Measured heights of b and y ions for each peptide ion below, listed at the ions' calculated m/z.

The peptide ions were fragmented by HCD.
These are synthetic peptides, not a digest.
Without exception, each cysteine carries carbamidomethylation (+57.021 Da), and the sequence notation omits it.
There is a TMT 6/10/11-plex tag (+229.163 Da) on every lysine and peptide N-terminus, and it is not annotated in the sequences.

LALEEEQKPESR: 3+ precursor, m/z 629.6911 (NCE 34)
175.119	21	y1+
262.151	100	y2+
343.254	22	b1+
414.291	15	b2+
423.256	5	y5++
487.285	24	y6++
488.246	18	y4+
527.375	10	b3+
551.806	21	y7++
616.328	13	y8++
656.418	11	b4+
680.849	3	y9++
700.414	23	b8++
737.391	4	y10++
772.910	11	y11++
785.461	7	b5+
813.461	24	b10++
845.504	1	y5+
856.977	7	b11++
914.503	5	b6+
1042.562	1	b7+

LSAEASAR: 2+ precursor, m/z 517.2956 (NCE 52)
175.119	100	y1+
246.156	14	y2+
333.188	7	y3+
343.254	28	b1+
404.225	33	y4+
430.286	38	b2+
501.323	39	b3+
533.268	4	y5+
604.305	4	y6+
630.366	65	b4+
691.337	10	y7+
701.403	15	b5+
788.435	2	b6+

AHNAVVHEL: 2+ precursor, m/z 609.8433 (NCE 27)
261.145	1	y2+
301.207	3	b1+
312.177	5	b4++
361.711	14	b5++
398.203	46	y3+
411.245	9	b6++
438.266	3	b2+
479.775	62	b7++
497.272	11	y4+
544.296	100	b8++
552.309	2	b3+
596.340	2	y5+
623.346	8	b4+
667.377	1	y6+
722.415	27	b5+
821.483	59	b6+
958.542	3	b7+

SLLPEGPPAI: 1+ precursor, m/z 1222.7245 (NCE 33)
300.192	6	y3+
317.202	12	b1+
397.245	36	y4+
430.286	53	b2+
454.266	13	y5+
543.370	100	b3+
640.423	4	b4+
680.361	42	y7+
769.466	32	b5+
793.445	6	y8+
826.487	34	b6+
923.540	4	b7+
1091.630	5	b9+

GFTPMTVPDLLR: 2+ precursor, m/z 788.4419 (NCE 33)
175.119	56	y1+
287.192	24	b1+
288.203	8	y2+
401.287	100	y3+
434.260	37	b2+
535.308	55	b3+
613.367	13	y5+
712.435	2	y6+
763.401	8	b5+
813.483	3	y7+
864.449	13	b6+
963.517	14	b7+
1041.576	16	y9+
1142.624	4	y10+
1175.597	7	b9+
1288.681	1	b10+
1289.692	4	y11+
1401.765	2	b11+

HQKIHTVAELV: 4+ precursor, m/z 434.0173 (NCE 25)
118.086	20	y1+
231.170	3	y2+
367.229	1	b1+
368.234	4	b5+++
401.917	13	b6+++
426.776	2	b3++
434.940	14	b7+++
458.619	34	b8+++
483.318	4	b4++
495.288	1	b2+
501.633	100	b9+++
539.328	22	b10+++
551.848	7	b5++
602.372	6	b6++
651.906	5	b7++
687.424	6	b8++
751.946	40	b9++

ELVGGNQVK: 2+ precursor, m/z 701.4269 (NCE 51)
359.213	100	b1+
376.276	16	y1+
472.297	45	b2+
475.344	7	y2+
571.365	15	b3+
603.403	2	y3+
628.387	10	b4+
685.408	6	b5+
717.446	1	y4+
774.467	2	y5+
799.451	8	b6+
831.489	3	y6+
927.510	2	b7+

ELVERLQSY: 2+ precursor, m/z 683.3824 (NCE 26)
182.081	21	y1+
269.113	22	y2+
359.213	76	b1+
428.758	49	b5++
472.297	36	b2+
485.300	25	b6++
549.329	95	b7++
571.365	72	b3+
592.845	71	b8++
666.357	63	y5+
700.408	50	b4+
795.400	40	y6+
894.468	59	y7+
1007.552	100	y8+
1097.652	25	b7+

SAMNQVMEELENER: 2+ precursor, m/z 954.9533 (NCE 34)
175.119	100	y1+
304.162	9	y2+
317.202	66	b1+
388.239	77	b2+
418.204	48	y3+
519.280	50	b3+
633.323	37	b4+
660.331	41	y5+
761.381	81	b5+
789.374	50	y6+
860.450	69	b6+
918.416	10	y7+
991.490	39	b7+
1049.457	46	y8+
1120.533	55	b8+
1148.525	45	y9+
1249.575	46	b9+
1276.584	13	y10+
1362.660	16	b10+
1390.627	35	y11+
1491.702	12	b11+
1521.667	34	y12+
1592.704	31	y13+
1734.788	12	b13+